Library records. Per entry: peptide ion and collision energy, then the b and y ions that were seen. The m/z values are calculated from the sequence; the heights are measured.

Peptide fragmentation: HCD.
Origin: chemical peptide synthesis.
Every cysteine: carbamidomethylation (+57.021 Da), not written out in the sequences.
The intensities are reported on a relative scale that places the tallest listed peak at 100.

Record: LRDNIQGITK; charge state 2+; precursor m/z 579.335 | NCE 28
147.113 57 y1
248.160 93 y2
270.192 7 b2
361.245 8 y3
385.219 14 b3
418.266 22 y4
455.759 7 b8²⁺
499.262 12 b4
506.283 23 b9²⁺
546.325 7 y5
612.346 13 b5
740.405 42 b6
797.426 67 b7
888.479 13 y8
910.510 100 b8
1011.558 38 b9

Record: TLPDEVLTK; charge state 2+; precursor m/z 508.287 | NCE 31
147.113 6 y1
215.139 19 b2
248.160 7 y2
361.245 9 y3
401.221 100 y7²⁺
457.763 1 y8²⁺
460.313 5 y4
589.356 13 y5
655.330 5 b6
704.383 21 y6
801.435 94 y7

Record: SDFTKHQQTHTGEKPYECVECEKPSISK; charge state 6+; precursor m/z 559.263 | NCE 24
147.113 15 y1
203.066 100 b2
234.145 8 y2
266.160 14 y5²⁺
330.208 3 y6²⁺
350.135 5 b3
358.672 8 b6²⁺
404.191 11 b10³⁺
422.701 3 b7²⁺
437.874 7 b11³⁺
474.745 11 y8²⁺
531.314 45 y5
539.266 18 y9²⁺
542.594 6 b14³⁺
543.581 3 y13³⁺
575.932 12 y14³⁺
579.277 4 b5
588.800 14 y10²⁺
605.784 19 b10²⁺
656.307 11 b11²⁺
668.815 16 y11²⁺
680.652 17 y17³⁺
714.334 14 y18³⁺
725.657 8 b18³⁺
733.337 4 y12²⁺
758.680 7 b19³⁺
801.694 10 b20³⁺

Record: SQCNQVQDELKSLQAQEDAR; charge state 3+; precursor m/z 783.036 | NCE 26
175.119 5 y1
216.098 36 b2
246.156 7 y2
376.129 7 b3
618.284 5 y5
629.841 7 y11²⁺
689.321 18 y6
709.322 6 b12²⁺
751.876 30 y13²⁺
765.865 6 b13²⁺
815.905 36 y14²⁺
817.380 29 y7
865.439 41 y15²⁺
929.469 22 y16²⁺
930.464 14 y8
986.490 32 y17²⁺
1017.496 20 y9
1066.505 100 y18²⁺

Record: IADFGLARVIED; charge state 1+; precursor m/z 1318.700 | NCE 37
185.128 10 b2
300.155 30 b3
504.245 45 b5
617.329 14 b6
631.341 6 y5
688.366 7 b7
702.378 5 y6
844.468 19 b8
872.484 8 y8
1019.552 100 y9
1134.579 6 y10
1185.663 16 b11

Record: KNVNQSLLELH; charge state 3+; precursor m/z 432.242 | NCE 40
156.077 100 y1
228.632 2 b4²⁺
256.147 1 y4²⁺
269.161 16 y2
342.214 5 b3
398.203 4 y3
456.257 3 b4
511.287 7 y4
584.315 2 b5
624.372 1 y5

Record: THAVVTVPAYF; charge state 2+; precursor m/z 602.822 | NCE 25
166.086 47 y1
239.114 6 b2
310.151 4 b3
329.150 63 y2
354.706 6 b7²⁺
403.232 24 b8²⁺
409.219 15 b4
438.751 13 b9²⁺
497.239 87 y4
508.288 21 b5
520.282 5 b10²⁺
596.308 4 y5
609.336 26 b6
708.404 100 b7
796.424 4 y7
805.457 3 b8
876.494 88 b9
1039.557 19 b10

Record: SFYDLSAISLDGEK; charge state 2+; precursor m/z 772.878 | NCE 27
147.113 4 y1
235.108 57 b2
276.155 1 y2
333.177 15 y3
398.171 9 b3
448.204 11 y4
460.240 1 y9²⁺
513.198 32 b4
516.782 1 y10²⁺
561.288 10 y5
626.282 12 b5
648.320 58 y6
655.827 4 y12²⁺
713.314 4 b6
761.404 42 y7
784.351 5 b7
832.441 47 y8
897.435 3 b8
919.473 100 y9
984.467 1 b9
1032.557 30 y10
1147.584 41 y11
1310.647 37 y12

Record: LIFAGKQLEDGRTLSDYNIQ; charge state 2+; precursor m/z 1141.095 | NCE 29
147.076 17 y1
227.175 47 b2
260.160 19 y2
374.244 45 b3
445.281 16 b4
502.302 11 b5
537.267 12 y4
630.397 16 b6
739.326 3 y6
758.456 35 b7
771.936 3 b14²⁺
815.452 3 b15²⁺
871.540 22 b8
872.965 39 b16²⁺
890.447 17 y15²⁺
918.958 22 y16²⁺
954.477 35 y17²⁺
954.497 35 b17²⁺
1000.583 25 b9
1011.518 100 b18²⁺
1028.011 54 y18²⁺
1068.060 81 b19²⁺
1084.553 8 y19²⁺
1109.559 9 y9
1115.609 58 b10
1166.580 97 y10
1172.631 4 b11
1281.607 71 y11
1328.732 6 b12
1410.650 41 y12
1523.734 40 y13
1542.864 8 b14
1629.896 4 b15
1651.792 42 y14
1744.923 16 b16
1779.887 7 y15
1836.909 23 y16
1907.946 12 y17
1907.986 12 b17

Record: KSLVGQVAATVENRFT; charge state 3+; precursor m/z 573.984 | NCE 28
120.066 5 y1
216.134 1 b2
267.134 3 y2
307.187 7 b6²⁺
329.218 2 b3
333.664 1 y5²⁺
356.721 9 b7²⁺
383.198 9 y6²⁺
392.240 13 b8²⁺
423.235 3 y3
427.758 4 b9²⁺
428.287 9 b4
433.722 6 y7²⁺
478.282 9 b10²⁺
485.308 2 b5
527.816 1 b11²⁺
537.278 31 y4
613.367 39 b6
666.321 100 y5
712.435 40 b7
727.410 11 b14²⁺
765.389 37 y6
783.472 28 b8
800.944 5 b15²⁺
854.509 21 b9
866.437 35 y7
937.474 31 y8
955.557 16 b10
1008.511 8 y9
1054.625 2 b11
1107.579 1 y10

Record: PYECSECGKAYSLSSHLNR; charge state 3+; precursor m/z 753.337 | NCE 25
175.119 5 y1
261.123 40 b2
289.162 7 y2
357.188 4 y6²⁺
390.166 22 b3
402.246 9 y3
413.730 3 y7²⁺
457.246 4 y8²⁺
538.778 5 y9²⁺
539.305 9 y4
550.197 11 b4
556.213 2 b9²⁺
574.296 9 y10²⁺
591.731 25 b10²⁺
626.337 17 y5
637.229 5 b5
666.855 6 y12²⁺
673.263 13 b11²⁺
713.369 40 y6
716.779 2 b12²⁺
746.870 23 y13²⁺
766.271 9 b6
773.321 10 b13²⁺
811.391 15 y14²⁺
816.837 6 b14²⁺
826.453 15 y7
854.907 36 y15²⁺
860.353 2 b15²⁺
913.485 26 y8
926.302 8 b7
928.883 5 b16²⁺
934.923 49 y16²⁺
983.323 4 b8
985.425 6 b17²⁺
999.444 100 y17²⁺
1042.446 4 b18²⁺
1076.548 14 y9
1080.975 43 y18²⁺
1111.418 5 b9
1147.585 10 y10
1182.455 3 b10
1432.551 3 b12

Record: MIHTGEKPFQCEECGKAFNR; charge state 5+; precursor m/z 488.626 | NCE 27
175.119 23 y1
346.696 16 y6²⁺
424.182 14 y10³⁺
426.711 60 y7²⁺
436.230 23 y3
483.238 31 b4
491.232 69 y8²⁺
507.267 78 y4
555.753 44 y9²⁺
585.292 20 b10²⁺
635.769 100 y10²⁺
652.961 19 y16³⁺
686.644 87 y17³⁺
692.384 20 y6
821.859 27 y13²⁺

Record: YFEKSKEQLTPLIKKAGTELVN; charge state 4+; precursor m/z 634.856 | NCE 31
133.061 100 y1
232.129 19 y2
311.139 18 b2
345.213 1 y3
392.205 1 b6²⁺
418.884 1 b10³⁺
440.182 6 b3
451.235 1 b11³⁺
456.727 1 b7²⁺
474.256 1 y4
520.756 2 b8²⁺
612.021 1 b15³⁺
627.822 21 b10²⁺
641.890 1 y12²⁺
654.707 1 b17³⁺
655.309 1 b5
676.348 3 b11²⁺
688.389 2 b18³⁺
692.414 1 y13²⁺
699.747 1 y19³⁺
731.404 13 b19³⁺
732.890 8 b12²⁺
742.762 1 y20³⁺
769.098 22 b20³⁺
783.404 1 b6
789.432 3 b13²⁺
802.121 6 b21³⁺
831.457 1 y8
853.480 1 b14²⁺
912.446 1 b7
917.527 1 b15²⁺
953.046 1 b16²⁺
1040.505 1 b8
1096.602 1 b19²⁺
1153.144 2 b20²⁺
1254.636 6 b10

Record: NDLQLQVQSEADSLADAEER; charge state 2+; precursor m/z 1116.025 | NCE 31
175.119 25 y1
230.077 74 b2
304.162 42 y2
343.161 100 b3
433.204 13 y3
471.220 78 b4
504.241 91 y4
584.304 52 b5
619.268 34 y5
690.305 40 y6
712.362 21 b6
803.389 18 y7
811.431 18 b7
890.421 88 y8
1005.448 35 y9
1076.485 66 y10
1205.528 30 y11
1292.560 99 y12
1420.619 93 y13
1519.687 99 y14
1647.746 55 y15
1760.830 44 y16